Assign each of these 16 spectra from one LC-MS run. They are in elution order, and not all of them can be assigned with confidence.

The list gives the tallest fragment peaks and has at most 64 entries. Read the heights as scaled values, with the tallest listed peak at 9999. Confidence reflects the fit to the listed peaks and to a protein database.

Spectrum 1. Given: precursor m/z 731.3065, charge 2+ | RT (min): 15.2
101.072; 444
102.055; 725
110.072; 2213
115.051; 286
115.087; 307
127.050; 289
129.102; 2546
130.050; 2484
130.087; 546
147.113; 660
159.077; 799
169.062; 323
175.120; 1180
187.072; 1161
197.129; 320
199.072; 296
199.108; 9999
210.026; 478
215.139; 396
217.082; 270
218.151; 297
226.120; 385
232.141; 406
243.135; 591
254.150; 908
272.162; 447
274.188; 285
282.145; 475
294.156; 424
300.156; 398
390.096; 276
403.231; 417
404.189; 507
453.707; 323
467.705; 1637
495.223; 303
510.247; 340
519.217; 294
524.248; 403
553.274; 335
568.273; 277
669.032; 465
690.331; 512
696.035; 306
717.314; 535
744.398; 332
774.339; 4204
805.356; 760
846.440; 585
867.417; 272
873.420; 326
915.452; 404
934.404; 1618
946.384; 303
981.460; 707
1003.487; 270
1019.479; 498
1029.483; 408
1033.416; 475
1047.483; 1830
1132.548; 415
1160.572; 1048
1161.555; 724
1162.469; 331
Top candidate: EGIESGDPGTDD(cam)GR
Match probability: 70%
Close rivals: anything else (30%)
Labelled peaks: 774.339: y7, 175.120: y1, 187.072: b2, 159.077: a2, 102.055: a1, 404.189: y3, 282.145: b3-H2O, 1033.416: y10, 272.162: a3, 232.141: y2, 300.156: b3, 1162.469: y11, 169.062: b2-H2O, 946.384: y9, 519.217: y4

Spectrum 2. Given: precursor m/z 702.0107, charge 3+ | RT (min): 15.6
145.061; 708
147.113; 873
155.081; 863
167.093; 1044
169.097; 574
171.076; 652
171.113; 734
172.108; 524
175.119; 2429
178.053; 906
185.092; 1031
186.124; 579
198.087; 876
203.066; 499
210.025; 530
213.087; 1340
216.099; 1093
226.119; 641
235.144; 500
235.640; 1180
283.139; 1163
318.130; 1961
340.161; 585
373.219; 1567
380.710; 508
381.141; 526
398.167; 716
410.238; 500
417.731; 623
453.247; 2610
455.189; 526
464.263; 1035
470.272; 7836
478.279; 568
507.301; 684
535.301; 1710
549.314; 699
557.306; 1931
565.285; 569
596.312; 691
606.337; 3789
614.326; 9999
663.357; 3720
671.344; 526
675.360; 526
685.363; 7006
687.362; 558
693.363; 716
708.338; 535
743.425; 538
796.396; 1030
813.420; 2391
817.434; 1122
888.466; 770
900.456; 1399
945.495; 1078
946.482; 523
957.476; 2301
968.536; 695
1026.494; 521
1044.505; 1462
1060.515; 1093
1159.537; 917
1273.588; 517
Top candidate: GLVH(cam)AAGPGQDSGSQAGSPPTR
Match probability: 45%
Close rivals: (cam)-GLVHAAGPGQDSGSQAGSPPTR (25%); anything else (30%)
Too few site-determining ions to place the modification firmly.
Labelled peaks (first sequence): 614.326: y6, 470.272: y4, 685.363: y7, 606.337: b6, 663.357: b7, 453.247: y4-NH3, 175.119: y1, 813.420: y8, 957.476: y10, 557.306: y5, 535.301: b5, 373.219: y3, 1044.505: y11, 900.456: y9, 235.640: y4++, 283.139: int(PGQ), 817.434: b9, 216.099: int(SQ), 1060.515: b11, 945.495: b10, 464.263: b4, 185.092: int(SP), 796.396: y8-NH3, 1159.537: y12, 198.087: int(SQ-H2O), 155.081: int(GP), 171.113: b2, 398.167: int(PGQD), 145.061: int(SG), 596.312: y6-H2O, 507.301: a5, 226.119: int(AGP), 340.161: int(GPGQ), 478.279: int(LVH(cam)A), 1026.494: y11-H2O, 1273.588: b14-H2O, 380.710: b8++, 203.066: int(DS)

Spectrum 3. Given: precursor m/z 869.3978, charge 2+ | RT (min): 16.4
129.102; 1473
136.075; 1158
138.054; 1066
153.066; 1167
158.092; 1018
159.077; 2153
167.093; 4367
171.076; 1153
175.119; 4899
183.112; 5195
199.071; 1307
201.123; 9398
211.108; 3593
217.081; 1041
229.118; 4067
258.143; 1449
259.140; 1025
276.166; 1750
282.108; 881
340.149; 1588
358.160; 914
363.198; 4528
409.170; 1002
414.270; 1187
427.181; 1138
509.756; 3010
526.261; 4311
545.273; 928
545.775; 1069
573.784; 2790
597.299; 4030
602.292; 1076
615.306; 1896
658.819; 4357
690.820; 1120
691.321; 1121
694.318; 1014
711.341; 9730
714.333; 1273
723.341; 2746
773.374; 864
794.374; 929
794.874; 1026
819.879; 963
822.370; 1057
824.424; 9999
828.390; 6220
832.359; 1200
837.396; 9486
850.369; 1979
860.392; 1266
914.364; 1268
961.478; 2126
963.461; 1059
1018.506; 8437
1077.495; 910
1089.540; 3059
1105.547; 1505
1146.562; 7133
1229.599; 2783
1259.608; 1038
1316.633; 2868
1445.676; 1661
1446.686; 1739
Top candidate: EVESM(ox)GAH(cam)LNAYSTR
Match probability: 75%
Close rivals: anything else (25%)
Labelled peaks: 824.424: y7, 711.341: y6, 837.396: prec-CH4SO++, 201.123: a2, 1018.506: y8, 1146.562: y10, 175.119: y1, 363.198: y3, 658.819: y12-CH4SO++, 526.261: y4, 229.118: b2, 597.299: y5, 211.108: b2-H2O, 1089.540: y9, 509.756: y8++, 1316.633: y12-CH4SO, 573.784: y10++, 1229.599: y11-CH4SO, 850.369: b8-CH4SO, 276.166: y2, 1446.686: y13-CH4SO iso1, 1445.676: y13-CH4SO, 340.149: b3-H2O, 199.071: int(ES-H2O), 914.364: b8, 860.392: prec-H2O++, 136.075: imm. Y, 427.181: b4-H2O, 691.321: y12++ iso1, 690.820: y12++, 545.775: y9++ iso1, 217.081: int(ES), 259.140: y2-NH3, 158.092: y1-NH3, 694.318: y6-NH3, 545.273: y9++, 358.160: b3, 1077.495: b10-CH4SO

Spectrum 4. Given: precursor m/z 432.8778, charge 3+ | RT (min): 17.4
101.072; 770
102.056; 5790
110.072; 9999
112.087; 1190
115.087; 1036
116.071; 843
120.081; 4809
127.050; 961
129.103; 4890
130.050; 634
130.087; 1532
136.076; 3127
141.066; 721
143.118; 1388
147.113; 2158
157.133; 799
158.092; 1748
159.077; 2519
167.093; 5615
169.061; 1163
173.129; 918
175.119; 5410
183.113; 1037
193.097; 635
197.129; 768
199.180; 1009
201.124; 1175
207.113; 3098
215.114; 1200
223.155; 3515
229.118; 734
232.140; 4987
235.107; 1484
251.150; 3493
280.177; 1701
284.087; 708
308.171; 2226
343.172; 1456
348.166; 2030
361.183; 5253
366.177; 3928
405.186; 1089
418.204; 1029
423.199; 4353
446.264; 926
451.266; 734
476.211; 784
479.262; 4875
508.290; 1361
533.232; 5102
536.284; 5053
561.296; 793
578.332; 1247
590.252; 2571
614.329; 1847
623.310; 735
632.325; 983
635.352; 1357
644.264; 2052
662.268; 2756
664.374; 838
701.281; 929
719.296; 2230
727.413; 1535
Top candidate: HIDLVE(cam)GDEGR
Match probability: 20%
Close rivals: H(cam)IDLVEGDEGR (15%); HID(cam)LVEGDEGR (10%); HIDLVEGD(cam)EGR (10%); anything else (45%)
Too few site-determining ions to place the modification firmly.
Labelled peaks (first sequence): 110.072: imm. H, 102.056: imm. E, 175.119: y1, 361.183: y3, 533.232: y5, 232.140: y2, 479.262: b4, 366.177: b3, 223.155: a2, 251.150: b2, 719.296: y6, 348.166: b3-H2O, 158.092: y1-NH3, 343.172: y3-H2O, 578.332: b5, 215.114: y2-NH3, 112.087: imm. R-NH3, 201.124: int(ID-CO), 701.281: y6-H2O, 476.211: y4, 229.118: int(ID), 451.266: a4

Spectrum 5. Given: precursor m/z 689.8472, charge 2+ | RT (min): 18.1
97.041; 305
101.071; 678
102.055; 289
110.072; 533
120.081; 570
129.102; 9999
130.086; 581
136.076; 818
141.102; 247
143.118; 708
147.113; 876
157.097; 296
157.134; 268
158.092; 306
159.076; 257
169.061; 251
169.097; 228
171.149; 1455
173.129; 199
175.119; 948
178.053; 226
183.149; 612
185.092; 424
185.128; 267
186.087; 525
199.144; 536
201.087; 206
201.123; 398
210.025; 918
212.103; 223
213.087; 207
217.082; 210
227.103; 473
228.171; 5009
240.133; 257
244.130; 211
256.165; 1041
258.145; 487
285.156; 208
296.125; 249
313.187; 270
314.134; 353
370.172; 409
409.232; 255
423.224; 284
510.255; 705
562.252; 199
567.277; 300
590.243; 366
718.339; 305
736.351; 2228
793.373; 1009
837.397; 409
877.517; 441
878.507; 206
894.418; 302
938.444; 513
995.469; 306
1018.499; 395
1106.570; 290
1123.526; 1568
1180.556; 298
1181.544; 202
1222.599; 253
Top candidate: (cam)-VVGQTTPESFEK
Match probability: 75%
Close rivals: anything else (25%)
Labelled peaks: 129.102: a1, 228.171: a2, 736.351: y6, 1123.526: y10, 256.165: b2, 147.113: y1, 510.255: y4, 101.071: imm. Q, 130.086: y1-NH3, 120.081: imm. F, 186.087: int(GQ), 938.444: y8, 258.145: y2-H2O, 227.103: int(PE), 837.397: y7, 590.243: int(PESFE), 314.134: int(PES), 158.092: int(GQ-CO), 718.339: y6-H2O, 157.097: b1, 102.055: imm. E, 423.224: y3, 313.187: b3, 1222.599: y11, 296.125: int(PES-H2O), 217.082: int(ES), 285.156: int(VGQ)

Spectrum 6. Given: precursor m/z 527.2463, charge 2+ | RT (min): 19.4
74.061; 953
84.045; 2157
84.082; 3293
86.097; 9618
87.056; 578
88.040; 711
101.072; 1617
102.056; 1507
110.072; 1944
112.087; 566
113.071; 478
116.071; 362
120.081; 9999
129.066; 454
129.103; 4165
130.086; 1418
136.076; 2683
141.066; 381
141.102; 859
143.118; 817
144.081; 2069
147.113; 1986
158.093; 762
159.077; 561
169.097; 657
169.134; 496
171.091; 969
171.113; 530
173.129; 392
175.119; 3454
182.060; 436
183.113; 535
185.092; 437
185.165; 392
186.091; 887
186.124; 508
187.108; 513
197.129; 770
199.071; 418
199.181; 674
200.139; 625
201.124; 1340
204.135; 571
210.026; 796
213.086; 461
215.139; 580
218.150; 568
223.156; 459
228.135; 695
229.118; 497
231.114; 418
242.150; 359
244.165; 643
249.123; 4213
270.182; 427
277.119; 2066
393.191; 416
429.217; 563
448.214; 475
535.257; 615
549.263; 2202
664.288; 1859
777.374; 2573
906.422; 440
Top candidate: FELDTSE(cam)R
Match probability: 75%
Close rivals: anything else (25%)
Labelled peaks: 120.081: imm. F, 86.097: imm. L/I, 249.123: a2, 175.119: y1, 777.374: y6, 549.263: y4, 84.045: imm. E-H2O, 277.119: b2, 664.288: y5, 102.056: imm. E, 201.124: int(LD-CO), 74.061: imm. T, 158.093: y1-NH3, 88.040: imm. D, 112.087: imm. R-NH3, 229.118: int(LD), 448.214: y3, 906.422: y7

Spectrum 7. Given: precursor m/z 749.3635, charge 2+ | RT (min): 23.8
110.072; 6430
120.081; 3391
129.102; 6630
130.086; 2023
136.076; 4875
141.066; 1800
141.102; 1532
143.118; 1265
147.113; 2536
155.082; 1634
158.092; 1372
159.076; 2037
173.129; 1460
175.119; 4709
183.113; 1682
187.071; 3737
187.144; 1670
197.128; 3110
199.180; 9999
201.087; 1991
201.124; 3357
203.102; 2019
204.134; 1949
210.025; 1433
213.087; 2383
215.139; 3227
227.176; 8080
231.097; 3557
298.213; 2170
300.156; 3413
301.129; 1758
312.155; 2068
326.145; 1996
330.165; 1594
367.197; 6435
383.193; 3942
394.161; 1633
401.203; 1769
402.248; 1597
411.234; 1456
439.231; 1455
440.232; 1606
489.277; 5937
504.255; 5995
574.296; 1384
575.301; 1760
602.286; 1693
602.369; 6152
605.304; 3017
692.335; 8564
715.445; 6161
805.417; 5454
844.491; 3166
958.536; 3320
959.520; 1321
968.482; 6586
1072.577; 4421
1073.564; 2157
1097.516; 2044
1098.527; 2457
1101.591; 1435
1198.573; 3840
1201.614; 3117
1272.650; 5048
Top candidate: ADLTEYLSTH(cam)YK
Match probability: 25%
Close rivals: anything else (75%)
Labelled peaks: 692.335: y5, 129.102: y1-H2O, 968.482: y7, 110.072: imm. H, 504.255: y3, 805.417: y6, 136.076: imm. Y, 383.193: b4-H2O, 1198.573: y9, 187.071: b2, 300.156: b3, 605.304: y4, 147.113: y1, 1098.527: y8 iso1, 312.155: int(DLT-H2O), 1097.516: y8, 159.076: a2, 130.086: y1-NH3, 401.203: b4, 394.161: int(TEY), 330.165: int(DLT)

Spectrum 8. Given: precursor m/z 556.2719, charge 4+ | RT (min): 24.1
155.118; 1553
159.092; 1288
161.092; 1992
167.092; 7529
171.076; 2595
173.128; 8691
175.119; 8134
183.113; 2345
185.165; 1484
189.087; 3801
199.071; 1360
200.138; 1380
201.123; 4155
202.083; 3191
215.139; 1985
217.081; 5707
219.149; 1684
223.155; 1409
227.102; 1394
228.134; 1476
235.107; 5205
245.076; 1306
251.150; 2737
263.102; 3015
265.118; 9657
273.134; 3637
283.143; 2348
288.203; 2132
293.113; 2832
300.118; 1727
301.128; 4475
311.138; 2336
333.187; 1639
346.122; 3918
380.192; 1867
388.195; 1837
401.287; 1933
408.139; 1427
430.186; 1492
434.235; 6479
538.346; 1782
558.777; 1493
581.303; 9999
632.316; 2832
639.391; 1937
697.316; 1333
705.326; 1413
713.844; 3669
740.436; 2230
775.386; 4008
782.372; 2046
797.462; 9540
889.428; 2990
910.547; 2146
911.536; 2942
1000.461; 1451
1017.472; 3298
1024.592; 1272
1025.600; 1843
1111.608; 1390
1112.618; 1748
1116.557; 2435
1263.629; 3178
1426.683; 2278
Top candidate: VTSEELHYFVQNH(cam)FTSAR
Match probability: 90%
Chemical formula: C99H144N28O31
Backbone bonds with an ion: 12 of 17
Protein: Cytochrome b-c1 complex subunit 2, mitochondrial (UQCRC2, P22695)
Location: 200-217
Protein's organism: Homo sapiens
Labelled peaks: 581.303: y5, 173.128: a2, 175.119: y1, 434.235: y4, 201.123: b2, 775.386: y6, 346.122: int(SEE), 713.844: y11++, 1017.472: y8, 1263.629: y10, 889.428: y7, 632.316: y10++, 1116.557: y9, 183.113: b2-H2O, 1426.683: y11, 782.372: y12++, 380.192: int(ELH), 388.195: y6++, 333.187: y3, 558.777: y9++, 1000.461: y8-NH3, 705.326: y11-NH3++

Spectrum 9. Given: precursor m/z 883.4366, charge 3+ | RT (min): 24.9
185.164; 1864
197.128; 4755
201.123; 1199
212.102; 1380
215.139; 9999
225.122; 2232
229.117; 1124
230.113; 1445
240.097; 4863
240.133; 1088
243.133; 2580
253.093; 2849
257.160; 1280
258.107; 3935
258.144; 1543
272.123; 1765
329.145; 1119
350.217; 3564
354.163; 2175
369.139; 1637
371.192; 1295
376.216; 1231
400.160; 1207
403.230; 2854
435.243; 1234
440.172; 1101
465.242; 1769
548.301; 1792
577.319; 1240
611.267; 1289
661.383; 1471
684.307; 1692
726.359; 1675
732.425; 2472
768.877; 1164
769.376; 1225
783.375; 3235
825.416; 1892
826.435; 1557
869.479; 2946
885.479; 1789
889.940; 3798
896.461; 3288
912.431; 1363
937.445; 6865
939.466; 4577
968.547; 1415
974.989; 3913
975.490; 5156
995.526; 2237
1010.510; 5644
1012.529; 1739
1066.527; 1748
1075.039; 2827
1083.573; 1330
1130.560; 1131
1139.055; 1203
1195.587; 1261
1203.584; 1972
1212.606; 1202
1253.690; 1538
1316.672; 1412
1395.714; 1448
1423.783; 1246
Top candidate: EIEQEAAVELSQLRDPQH(cam)DLDR
Match probability: 40%
Close rivals: EIEQEAAVELSQLRDPQHD(cam)LDR (25%); anything else (35%)
Too few site-determining ions to place the modification firmly.
Labelled peaks (first sequence): 215.139: a2, 937.445: y7, 1010.510: y17++, 975.490: y16++ iso1, 939.466: y15++, 974.989: y16++, 889.940: y14++, 403.230: y3, 1075.039: y18++, 243.133: b2, 225.122: b2-H2O, 354.163: b3-H2O, 1203.584: y20++, 825.416: y13++, 272.123: int(EAA), 1066.527: y18-NH3++, 371.192: int(IEQ), 611.267: b5-H2O, 769.376: y12++ iso1, 1139.055: y19++, 768.877: y12++, 1130.560: y19-NH3++, 329.145: int(QEA)

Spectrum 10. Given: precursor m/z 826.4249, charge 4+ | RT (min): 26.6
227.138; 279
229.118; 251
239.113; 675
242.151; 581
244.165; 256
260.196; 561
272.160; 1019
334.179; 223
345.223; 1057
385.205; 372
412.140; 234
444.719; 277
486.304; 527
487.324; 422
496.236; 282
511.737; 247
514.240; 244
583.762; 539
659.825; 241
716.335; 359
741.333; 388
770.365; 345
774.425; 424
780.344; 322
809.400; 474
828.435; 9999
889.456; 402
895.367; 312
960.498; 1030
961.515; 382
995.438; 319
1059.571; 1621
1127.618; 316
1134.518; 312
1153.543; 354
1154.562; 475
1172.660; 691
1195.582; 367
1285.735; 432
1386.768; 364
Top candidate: TAVIDHHNYDISDLGQHTLIVADTE(cam)NLLK
Match probability: 35%
Close rivals: TAVIDHHNYDISDLGQHTLIVAD(cam)TENLLK (5%); anything else (60%)
Too few site-determining ions to place the modification firmly.
Labelled peaks (first sequence): 1059.571: y9, 960.498: y8, 272.160: b3, 1172.660: y10, 260.196: y2, 583.762: b10++, 1285.735: y11, 774.425: y6, 487.324: y4, 889.456: y7, 741.333: b13++, 1386.768: y12, 444.719: b8++, 244.165: y4++

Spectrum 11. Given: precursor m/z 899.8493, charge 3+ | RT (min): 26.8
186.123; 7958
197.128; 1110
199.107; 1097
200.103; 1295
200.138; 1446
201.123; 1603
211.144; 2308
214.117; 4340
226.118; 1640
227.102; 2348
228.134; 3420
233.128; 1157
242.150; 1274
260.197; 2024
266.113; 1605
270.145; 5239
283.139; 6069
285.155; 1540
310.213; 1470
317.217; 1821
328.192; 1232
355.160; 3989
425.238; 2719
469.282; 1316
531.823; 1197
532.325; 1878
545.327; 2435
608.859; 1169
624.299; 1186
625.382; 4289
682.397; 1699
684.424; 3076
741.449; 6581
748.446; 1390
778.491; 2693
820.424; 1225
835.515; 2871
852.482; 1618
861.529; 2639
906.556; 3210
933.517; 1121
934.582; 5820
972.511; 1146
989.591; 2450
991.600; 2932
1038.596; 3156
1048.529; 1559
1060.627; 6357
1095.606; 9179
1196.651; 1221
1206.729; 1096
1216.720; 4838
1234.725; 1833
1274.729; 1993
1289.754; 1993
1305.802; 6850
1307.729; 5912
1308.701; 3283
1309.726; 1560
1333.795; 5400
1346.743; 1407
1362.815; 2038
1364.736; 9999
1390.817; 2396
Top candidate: GVAGALRPLVQATVPATPEQPVLD(cam)LK
Match probability: 60%
Close rivals: GVAGALRPLVQATVPATPEQPVLDLK(cam) (10%); anything else (30%)
Too few site-determining ions to place the modification firmly.
Labelled peaks (first sequence): 1364.736: y12, 1095.606: y9, 1305.802: a14, 741.449: y6, 934.582: b10, 1333.795: b14, 270.145: int(PAT), 1216.720: b13-H2O, 625.382: b7, 355.160: int(PEQ), 228.134: b3, 835.515: b9, 545.327: y4, 260.197: y2, 1234.725: b13, 852.482: y7-NH3, 285.155: b4, 310.213: int(PLV), 200.138: a3, 200.103: int(AGA), 242.150: int(GAL), 1196.651: y10, 531.823: b11++, 624.299: int(PATPEQ), 608.859: b13-H2O++, 1206.729: a13

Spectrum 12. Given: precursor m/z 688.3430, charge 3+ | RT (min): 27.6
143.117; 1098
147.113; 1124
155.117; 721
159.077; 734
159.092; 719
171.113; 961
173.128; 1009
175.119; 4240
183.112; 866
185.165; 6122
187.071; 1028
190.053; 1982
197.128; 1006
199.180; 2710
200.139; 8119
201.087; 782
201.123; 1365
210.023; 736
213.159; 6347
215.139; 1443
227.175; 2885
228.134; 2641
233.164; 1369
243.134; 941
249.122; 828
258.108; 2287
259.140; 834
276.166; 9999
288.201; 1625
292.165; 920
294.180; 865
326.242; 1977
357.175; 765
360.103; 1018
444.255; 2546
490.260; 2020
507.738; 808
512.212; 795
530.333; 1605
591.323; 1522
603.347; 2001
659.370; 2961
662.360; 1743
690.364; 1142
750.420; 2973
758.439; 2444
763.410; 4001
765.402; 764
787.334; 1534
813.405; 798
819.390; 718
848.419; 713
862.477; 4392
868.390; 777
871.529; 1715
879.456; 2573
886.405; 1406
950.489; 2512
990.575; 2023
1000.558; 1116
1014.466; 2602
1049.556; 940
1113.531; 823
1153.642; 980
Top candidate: (cam)-GLSEGHTFQVAEFIVDTR
Match probability: 50%
Close rivals: GLSEGH(cam)TFQVAEFIVDTR (10%); GLSE(cam)GHTFQVAEFIVDTR (5%); anything else (35%)
Too few site-determining ions to place the modification firmly.
Labelled peaks (first sequence): 276.166: y2, 200.139: a2, 175.119: y1, 750.420: y6, 228.134: b2, 1014.466: b9, 879.456: y7, 950.489: y8, 490.260: y4, 603.347: y5, 886.405: b8, 1049.556: y9, 259.140: y2-NH3, 1113.531: b10, 507.738: b9++, 868.390: b8-H2O

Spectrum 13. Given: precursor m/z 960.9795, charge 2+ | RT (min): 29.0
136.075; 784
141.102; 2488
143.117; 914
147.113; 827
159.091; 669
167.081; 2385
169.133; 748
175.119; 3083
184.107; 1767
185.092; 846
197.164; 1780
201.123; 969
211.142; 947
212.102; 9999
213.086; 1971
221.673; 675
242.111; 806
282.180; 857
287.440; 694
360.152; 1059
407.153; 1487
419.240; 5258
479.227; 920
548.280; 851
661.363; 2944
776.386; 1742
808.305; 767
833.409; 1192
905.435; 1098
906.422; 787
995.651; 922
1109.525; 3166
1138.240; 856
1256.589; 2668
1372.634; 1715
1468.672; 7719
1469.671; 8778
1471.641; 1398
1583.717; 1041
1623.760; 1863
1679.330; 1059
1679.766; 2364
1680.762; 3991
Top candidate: KIPNPDFFE(cam)DLEPFR
Match probability: 30%
Close rivals: KIPNPDFFED(cam)LEPFR (30%); anything else (40%)
Too few site-determining ions to place the modification firmly.
Labelled peaks (first sequence): 1469.671: y11 iso1, 1468.672: y11, 419.240: y3, 1680.762: y13 iso1, 1109.525: y8, 175.119: y1, 661.363: y5, 1256.589: y9, 1679.766: y13, 776.386: y6, 360.152: int(PDF), 548.280: y4

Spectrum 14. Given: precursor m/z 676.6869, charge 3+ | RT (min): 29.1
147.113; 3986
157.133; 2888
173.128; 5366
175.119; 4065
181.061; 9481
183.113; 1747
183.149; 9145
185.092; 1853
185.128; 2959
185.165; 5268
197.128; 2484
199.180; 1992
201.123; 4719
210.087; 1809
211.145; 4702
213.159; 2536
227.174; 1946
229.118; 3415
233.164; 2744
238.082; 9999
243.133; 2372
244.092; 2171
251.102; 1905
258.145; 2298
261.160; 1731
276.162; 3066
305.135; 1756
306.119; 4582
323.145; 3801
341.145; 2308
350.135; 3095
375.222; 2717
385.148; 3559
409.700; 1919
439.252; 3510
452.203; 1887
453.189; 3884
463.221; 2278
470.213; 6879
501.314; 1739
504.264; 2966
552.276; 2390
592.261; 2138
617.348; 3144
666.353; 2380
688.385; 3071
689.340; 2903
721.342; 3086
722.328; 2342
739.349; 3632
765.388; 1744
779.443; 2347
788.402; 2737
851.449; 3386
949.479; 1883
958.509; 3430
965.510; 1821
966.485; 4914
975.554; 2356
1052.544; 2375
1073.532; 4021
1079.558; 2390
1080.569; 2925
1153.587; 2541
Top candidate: (cam)-QHFPATPLLDYALEVEK
Match probability: 50%
Close rivals: QH(cam)FPATPLLDYALEVEK (25%); anything else (25%)
Too few site-determining ions to place the modification firmly.
Labelled peaks (first sequence): 470.213: b3, 306.119: b2-NH3, 147.113: y1, 453.189: b3-NH3, 323.145: b2, 739.349: b6, 439.252: int(PLLD), 851.449: y7, 617.348: y5, 350.135: int(DYA), 721.342: b6-H2O, 688.385: y6, 504.264: y4, 1080.569: y9 iso1, 375.222: y3, 1079.558: y9, 722.328: b6-NH3, 258.145: y2-H2O, 463.221: int(LDYA), 409.700: b7-H2O++, 452.203: b3-H2O, 949.479: b8, 305.135: b2-H2O

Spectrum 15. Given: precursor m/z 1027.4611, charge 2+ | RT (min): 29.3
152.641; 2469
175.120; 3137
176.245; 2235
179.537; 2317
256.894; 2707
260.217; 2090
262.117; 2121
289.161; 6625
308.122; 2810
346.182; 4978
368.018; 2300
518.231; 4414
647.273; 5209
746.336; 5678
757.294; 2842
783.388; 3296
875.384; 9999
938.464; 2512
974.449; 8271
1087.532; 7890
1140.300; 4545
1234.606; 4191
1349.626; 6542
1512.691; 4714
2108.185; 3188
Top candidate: FSSGYYDFLVEVEGD(cam)NR
Match probability: 70%
Close rivals: anything else (30%)
Labelled peaks: 875.384: y7, 974.449: y8, 1087.532: y9, 289.161: y2, 1349.626: y11, 746.336: y6, 647.273: y5, 1512.691: y12, 518.231: y4, 1234.606: y10, 175.120: y1, 308.122: int(SGY)

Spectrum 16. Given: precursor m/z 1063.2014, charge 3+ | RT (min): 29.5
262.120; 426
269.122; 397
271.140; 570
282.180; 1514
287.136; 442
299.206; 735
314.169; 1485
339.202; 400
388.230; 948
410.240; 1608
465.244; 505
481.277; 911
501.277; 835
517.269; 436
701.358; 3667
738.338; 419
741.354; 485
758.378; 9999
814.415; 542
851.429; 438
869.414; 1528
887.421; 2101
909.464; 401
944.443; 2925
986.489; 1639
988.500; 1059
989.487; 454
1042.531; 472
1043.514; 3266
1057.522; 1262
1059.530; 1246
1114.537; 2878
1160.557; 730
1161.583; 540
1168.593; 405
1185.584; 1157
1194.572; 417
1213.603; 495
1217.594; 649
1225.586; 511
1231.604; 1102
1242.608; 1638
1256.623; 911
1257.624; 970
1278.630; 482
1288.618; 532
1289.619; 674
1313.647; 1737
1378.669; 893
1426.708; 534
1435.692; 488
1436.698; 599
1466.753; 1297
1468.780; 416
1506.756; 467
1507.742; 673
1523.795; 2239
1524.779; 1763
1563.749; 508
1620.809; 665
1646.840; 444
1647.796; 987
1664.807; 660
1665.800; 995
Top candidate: DVVFNYLHATAFQGTPLAQAVE(cam)GPSENVR
Match probability: 45%
Close rivals: anything else (55%)
Labelled peaks: 758.378: y7, 701.358: y6, 1043.514: y9, 944.443: y8, 1114.537: y10, 1523.795: y14, 1313.647: y12, 1242.608: y11, 410.240: int(PLAQ), 282.180: int(PLA), 314.169: b3, 1057.522: prec-NH3+++, 1059.530: b9, 1231.604: b11, 988.500: b8, 1665.800: b15 iso1, 1647.796: b15-NH3, 388.230: y3, 481.277: int(PLAQA), 1378.669: b12, 1160.557: b10, 1664.807: b15, 271.140: int(AQA), 1426.708: y13, 1225.586: y11-NH3, 1563.749: b14, 1213.603: b11-H2O, 741.354: y7-NH3, 1506.756: b13, 287.136: int(QGT), 851.429: b7, 517.269: y4, 262.120: int(FN), 738.338: b6, 269.122: int(QGT-H2O)

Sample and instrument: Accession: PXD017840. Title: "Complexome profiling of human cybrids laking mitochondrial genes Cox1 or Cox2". The material is from Homo sapiens. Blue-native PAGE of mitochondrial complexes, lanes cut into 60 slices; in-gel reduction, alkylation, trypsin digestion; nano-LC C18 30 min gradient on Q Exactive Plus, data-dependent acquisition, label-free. Recorded for this sample: run type: fraction series; strain: 143B osteosarcoma-derived cybrid; genotype: lacking mitochondrial MT-CO1 (Cox1); extract: blue-native gel slice, in-gel tryptic digest; fraction: 31. Protein digestion was performed with trypsin. The data were collected using HCD fragmentation.